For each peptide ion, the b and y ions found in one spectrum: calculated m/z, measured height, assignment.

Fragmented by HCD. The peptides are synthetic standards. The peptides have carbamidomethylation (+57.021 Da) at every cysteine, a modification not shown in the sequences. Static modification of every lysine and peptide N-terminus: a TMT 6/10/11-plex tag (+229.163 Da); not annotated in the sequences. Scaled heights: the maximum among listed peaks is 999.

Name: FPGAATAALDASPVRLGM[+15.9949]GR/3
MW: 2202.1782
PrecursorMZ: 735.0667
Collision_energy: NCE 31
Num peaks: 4
377.239 833 b1
530.290 999 y10(2+)
913.981 999 y19(2+)
1144.620 500 b10

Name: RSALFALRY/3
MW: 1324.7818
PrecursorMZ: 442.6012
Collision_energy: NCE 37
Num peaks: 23
182.081 90 y1
193.639 230 b1(2+)
237.155 140 b2(2+)
272.674 120 b3(2+)
329.216 150 b4(2+)
335.190 10 y5(2+)
338.182 80 y2
386.271 20 b1
402.750 529 b5(2+)
438.269 999 b6(2+)
451.266 260 y3
473.303 30 b2
494.811 250 b7(2+)
522.303 689 y4
544.340 60 b3
657.424 110 b4
669.372 699 y5
782.456 120 y6
804.493 140 b5
853.493 70 y7
875.530 190 b6
940.525 90 y8
988.614 10 b7

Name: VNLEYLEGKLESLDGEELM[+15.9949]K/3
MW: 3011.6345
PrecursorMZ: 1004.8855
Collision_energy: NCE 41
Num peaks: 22
329.239 809 b1
376.276 779 y1
443.282 999 b2
523.311 50 y2
556.366 400 b3
636.395 30 y3
685.408 929 b4
752.942 280 b9(2+)
765.438 30 y4
809.484 100 b10(2+)
848.472 490 b5
874.006 230 b11(2+)
917.522 120 b12(2+)
951.502 60 y6
961.556 240 b6
974.064 30 b13(2+)
1031.577 240 b14(2+)
1060.088 30 b15(2+)
1090.598 190 b7
1124.609 120 b16(2+)
1147.620 90 b8
1189.131 60 b17(2+)

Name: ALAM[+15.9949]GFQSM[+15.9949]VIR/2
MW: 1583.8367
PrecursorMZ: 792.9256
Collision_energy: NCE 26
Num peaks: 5
175.119 999 y1
301.207 999 b1
414.291 999 b2
485.328 999 b3
953.487 333 y8